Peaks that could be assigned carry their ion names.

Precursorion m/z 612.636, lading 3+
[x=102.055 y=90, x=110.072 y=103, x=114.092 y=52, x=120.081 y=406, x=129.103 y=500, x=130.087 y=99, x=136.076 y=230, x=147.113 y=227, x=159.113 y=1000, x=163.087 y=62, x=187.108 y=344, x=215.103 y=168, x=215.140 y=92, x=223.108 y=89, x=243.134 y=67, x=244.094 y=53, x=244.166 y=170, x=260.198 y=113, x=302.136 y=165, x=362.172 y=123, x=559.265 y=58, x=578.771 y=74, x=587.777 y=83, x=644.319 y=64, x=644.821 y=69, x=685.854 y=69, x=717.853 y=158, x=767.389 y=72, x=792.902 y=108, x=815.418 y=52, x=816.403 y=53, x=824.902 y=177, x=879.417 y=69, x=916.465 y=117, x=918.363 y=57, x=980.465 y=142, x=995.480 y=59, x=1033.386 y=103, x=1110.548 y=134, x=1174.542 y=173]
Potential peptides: none found

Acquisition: The sample originates from Borreliella burgdorferi. Experimental condition: run type: fraction series; strain: B31-5A4; extract: total proteome, high pH reversed-phase fractionation; fraction: fraction 1.